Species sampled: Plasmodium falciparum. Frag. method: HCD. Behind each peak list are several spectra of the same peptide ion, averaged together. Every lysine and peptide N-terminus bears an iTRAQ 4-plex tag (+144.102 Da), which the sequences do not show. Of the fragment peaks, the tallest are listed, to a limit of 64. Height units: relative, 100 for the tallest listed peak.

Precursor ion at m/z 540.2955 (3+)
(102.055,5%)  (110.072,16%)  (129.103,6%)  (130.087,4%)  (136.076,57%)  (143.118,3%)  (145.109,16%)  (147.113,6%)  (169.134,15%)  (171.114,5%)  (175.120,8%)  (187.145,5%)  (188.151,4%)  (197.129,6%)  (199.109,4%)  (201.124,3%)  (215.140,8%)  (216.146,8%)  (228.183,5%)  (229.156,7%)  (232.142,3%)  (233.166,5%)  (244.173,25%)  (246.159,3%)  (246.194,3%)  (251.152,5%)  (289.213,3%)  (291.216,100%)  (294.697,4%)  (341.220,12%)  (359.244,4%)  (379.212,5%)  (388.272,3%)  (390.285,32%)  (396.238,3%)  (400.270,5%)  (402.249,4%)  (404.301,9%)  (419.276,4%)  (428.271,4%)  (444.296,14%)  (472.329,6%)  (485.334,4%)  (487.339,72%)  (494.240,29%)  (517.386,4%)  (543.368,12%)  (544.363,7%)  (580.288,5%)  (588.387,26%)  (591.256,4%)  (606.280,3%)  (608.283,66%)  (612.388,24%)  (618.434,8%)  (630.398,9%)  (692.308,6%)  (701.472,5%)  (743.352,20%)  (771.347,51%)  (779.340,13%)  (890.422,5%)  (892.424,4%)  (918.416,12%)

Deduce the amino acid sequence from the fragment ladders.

The uncharged mass of the precursor at m/z 540.2955 (3+) is 1617.865 Da.

We read the y series from the C-terminus, starting from water plus a proton (19.018):
y1 291.216: +272.198 = K(+144.10)
y2 390.285: +99.069 = V
y3 487.339: +97.054 = P
y4 588.387: +101.048 = T
y5 701.472: +113.085 = L/I
What remains between the final y ion and the whole peptide (MH+)? 917.40 = an unassigned stretch

Stepping through the b ions from the N-terminus, beginning from a proton (1.007):
b1 216.146: +215.139 = A with the terminal +144.10
b2 379.212: +163.066 = Y
b3 494.240: +115.028 = D
b4 608.283: +114.043 = N
b5 771.347: +163.064 = Y
b6 918.416: +147.069 = F

Result: AYDNYFITPVK, 1617.865 Da (calculated). Note that the steps do not separate L from I.

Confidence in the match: very high, 99%
Peak labels:
136.08: immonium Y
145.11: whole tag
169.13: internal-PV-CO
171.11: internal-TP-CO
187.15: internal-IT-CO
188.15: a1
197.13: internal-PV
199.11: internal-TP
215.14: internal-IT
216.15: b1
244.17: y3++
291.22: y1
294.70: y4++
379.21: b2
390.29: y2
487.34: y3
494.24: b3
580.29: a4
588.39: y4
591.26: b4-NH3
608.28: b4
701.47: y5
743.35: a5
771.35: b5
890.42: a6
918.42: b6